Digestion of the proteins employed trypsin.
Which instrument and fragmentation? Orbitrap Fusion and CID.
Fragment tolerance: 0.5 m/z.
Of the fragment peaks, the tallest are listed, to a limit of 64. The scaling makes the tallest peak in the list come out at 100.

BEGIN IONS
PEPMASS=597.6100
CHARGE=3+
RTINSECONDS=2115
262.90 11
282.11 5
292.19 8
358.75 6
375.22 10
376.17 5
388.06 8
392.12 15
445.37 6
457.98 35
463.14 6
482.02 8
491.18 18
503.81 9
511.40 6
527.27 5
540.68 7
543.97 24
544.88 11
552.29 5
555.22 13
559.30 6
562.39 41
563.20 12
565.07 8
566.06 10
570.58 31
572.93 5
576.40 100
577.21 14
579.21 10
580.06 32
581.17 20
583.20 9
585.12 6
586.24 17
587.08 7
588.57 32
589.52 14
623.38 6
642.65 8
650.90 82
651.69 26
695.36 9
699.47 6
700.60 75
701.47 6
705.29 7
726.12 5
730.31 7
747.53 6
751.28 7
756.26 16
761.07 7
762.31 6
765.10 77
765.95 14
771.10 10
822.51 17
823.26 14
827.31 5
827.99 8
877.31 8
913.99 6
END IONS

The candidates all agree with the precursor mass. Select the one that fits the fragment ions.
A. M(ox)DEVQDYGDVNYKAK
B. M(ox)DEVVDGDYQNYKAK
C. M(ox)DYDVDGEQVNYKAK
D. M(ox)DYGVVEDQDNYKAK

B

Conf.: 0.99
Fragment assignments: 623.38 [y5] | 751.28 [y6] | 457.98 [y7^2+] | 543.97 [y9^2+] | 650.90 [y11^2+] | 700.60 [y12^2+] | 765.10 [y13^2+] | 822.51 [y14^2+] | 262.90 [b2] | 392.12 [b3] | 491.18 [b4] | 705.29 [b6] | 877.31 [b8]